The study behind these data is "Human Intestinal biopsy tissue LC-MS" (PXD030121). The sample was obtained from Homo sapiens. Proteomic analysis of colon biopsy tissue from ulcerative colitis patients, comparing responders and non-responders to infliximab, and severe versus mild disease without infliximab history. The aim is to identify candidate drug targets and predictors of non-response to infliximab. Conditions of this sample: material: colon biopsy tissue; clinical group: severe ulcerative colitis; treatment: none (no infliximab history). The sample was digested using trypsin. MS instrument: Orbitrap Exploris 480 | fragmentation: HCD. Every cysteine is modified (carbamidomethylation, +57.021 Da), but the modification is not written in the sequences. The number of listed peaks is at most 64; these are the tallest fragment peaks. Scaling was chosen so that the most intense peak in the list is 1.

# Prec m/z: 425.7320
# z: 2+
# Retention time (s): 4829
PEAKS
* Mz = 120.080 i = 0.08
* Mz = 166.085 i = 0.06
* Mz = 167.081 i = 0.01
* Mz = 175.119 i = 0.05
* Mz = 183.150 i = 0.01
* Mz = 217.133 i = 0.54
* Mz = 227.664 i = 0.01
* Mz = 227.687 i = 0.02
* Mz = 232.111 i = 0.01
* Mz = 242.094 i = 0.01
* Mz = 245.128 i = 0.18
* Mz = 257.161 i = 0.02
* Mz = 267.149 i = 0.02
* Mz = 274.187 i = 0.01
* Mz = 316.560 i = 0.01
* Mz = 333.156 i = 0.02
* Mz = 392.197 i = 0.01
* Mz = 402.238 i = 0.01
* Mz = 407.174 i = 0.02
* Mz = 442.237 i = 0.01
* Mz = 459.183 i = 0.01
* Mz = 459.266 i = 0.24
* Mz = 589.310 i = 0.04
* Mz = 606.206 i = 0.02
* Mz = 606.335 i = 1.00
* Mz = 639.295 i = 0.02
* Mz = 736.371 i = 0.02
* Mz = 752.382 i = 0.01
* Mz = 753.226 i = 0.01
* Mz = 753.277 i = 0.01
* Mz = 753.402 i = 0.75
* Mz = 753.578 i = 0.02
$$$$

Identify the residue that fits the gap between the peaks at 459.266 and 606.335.
With a residue mass of 147.068, phenylalanine (F) matches the gap of 147.069.

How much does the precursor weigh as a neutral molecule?
The calculation (m/z − 1.00728) × 2 returns 849.449 Da.

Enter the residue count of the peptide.
It has 7 residues.

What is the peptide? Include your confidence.
1) PFFGQVR (confidence 99%)

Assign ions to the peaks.
120.080 immonium F, 175.119 y1, 217.133 a2, 245.128 b2, 257.161 y2-17, 274.187 y2, 333.156 internal FGQ, 392.197 b3, 442.237 y4-17, 459.266 y4, 589.310 y5-17, 606.335 y5, 736.371 y6-17, 753.402 y6

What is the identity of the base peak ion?
That's y5 at m/z 606.335, in other words the last 5 residues (FGQVR), charge 1+.